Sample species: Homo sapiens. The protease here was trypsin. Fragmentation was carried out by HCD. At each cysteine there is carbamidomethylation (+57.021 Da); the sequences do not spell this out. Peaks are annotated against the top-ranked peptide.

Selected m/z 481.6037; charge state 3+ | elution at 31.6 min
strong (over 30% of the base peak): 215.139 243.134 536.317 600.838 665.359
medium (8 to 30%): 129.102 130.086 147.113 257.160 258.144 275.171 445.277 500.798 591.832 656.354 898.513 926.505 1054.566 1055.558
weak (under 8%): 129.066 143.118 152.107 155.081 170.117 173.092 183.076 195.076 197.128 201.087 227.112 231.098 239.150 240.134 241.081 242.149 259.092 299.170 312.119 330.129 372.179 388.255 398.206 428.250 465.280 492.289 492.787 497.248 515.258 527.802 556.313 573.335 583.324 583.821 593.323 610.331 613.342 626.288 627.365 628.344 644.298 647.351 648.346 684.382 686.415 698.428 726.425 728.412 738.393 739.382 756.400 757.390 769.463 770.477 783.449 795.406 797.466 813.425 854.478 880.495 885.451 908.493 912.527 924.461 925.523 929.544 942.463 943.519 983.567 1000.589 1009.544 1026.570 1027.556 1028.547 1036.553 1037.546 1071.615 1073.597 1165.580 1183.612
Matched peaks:
600.838 y(11)²⁺
215.139 a(2)
665.359 y(12)²⁺
243.134 b(2)
536.317 y(10)²⁺
591.832 y(11)-H2O²⁺
258.144 y(2)-NH3
500.798 y(9)²⁺
129.102 y(1)-H2O
656.354 y(12)-H2O²⁺
147.113 y(1)
257.160 y(2)-H2O
130.086 y(1)-NH3
275.171 y(2)
445.277 y(4)
465.280 y(8)²⁺
173.092 int. EA-CO
259.092 int. EE
241.081 int. EE-H2O
929.544 y(8)
1037.546 b(10)-H2O
201.087 int. EA
757.390 b(7)
1000.589 y(9)
527.802 y(10)-NH3²⁺
312.119 int. EEA-H2O
231.098 int. EE-CO
372.179 b(3)
556.313 y(5)-NH3
912.527 y(8)-NH3
686.415 y(6)
242.149 int. LQ
330.129 int. EEA
183.076 int. EA-H2O
299.170 int. LQG
388.255 y(3)
983.567 y(9)-NH3
573.335 y(5)
492.787 y(9)-NH3²⁺ M+1
428.250 y(4)-NH3
492.289 y(9)-NH3²⁺
Top hit: LEEAASRLQGLQK
Probability: 99%
Could also be: n/a
Modified residues: none
Elemental formula: C61H107N19O21
Monoisotopic mass: 1441.7889 Da
Error: +0.3 ppm
Backbone bonds with an ion: 11 of 12
Protein: Tubulin-specific chaperone C (TBCC, Q15814)